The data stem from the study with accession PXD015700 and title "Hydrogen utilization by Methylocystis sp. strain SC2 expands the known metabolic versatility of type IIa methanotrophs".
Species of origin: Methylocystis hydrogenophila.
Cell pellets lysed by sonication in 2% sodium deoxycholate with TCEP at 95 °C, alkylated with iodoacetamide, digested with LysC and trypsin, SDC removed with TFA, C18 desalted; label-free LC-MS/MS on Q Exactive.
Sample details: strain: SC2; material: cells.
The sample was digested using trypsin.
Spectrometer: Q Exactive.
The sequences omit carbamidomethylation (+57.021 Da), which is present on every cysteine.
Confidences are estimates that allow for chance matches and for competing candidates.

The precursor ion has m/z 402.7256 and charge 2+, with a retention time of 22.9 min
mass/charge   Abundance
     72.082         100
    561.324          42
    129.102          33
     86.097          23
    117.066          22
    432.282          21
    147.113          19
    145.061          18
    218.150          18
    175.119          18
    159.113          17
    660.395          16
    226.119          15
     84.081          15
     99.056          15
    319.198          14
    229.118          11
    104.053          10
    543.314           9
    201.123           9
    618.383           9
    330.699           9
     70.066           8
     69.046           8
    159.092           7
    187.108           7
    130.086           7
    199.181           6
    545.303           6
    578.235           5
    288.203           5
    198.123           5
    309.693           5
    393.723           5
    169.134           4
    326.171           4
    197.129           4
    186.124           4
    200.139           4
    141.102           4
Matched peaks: 147.113 y(1) | 218.150 y(2) | 319.198 y(3) | 432.282 y(4) | 561.324 y(5) | 660.395 y(6) | 330.699 y(6)^2 | 145.061 b(2) | 129.102 y(1)-18 | 130.086 y(1)-17 | 200.139 y(2)-18 | 201.123 y(2)-17 | 543.314 y(5)-18 | 226.119 b(3)-18 | 117.066 a(2) | 393.723 precursor-18^2 | 159.113 SV-28 internal | 187.108 SV internal | 229.118 VE internal | 72.082 immonium V | 84.081 immonium K-17 | 86.097 immonium L/I
ID: GSVELTAK - 99%
Calculated mass: 803.4389 Da
Precursor error: -2.8 ppm
Bond coverage: 6 of 7
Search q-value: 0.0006
Source protein: serine-type D-Ala-D-Ala carboxypeptidase (EHO51_06695, A0A3G8M477)
Location: 301-308
Observed mass: 803.437 Da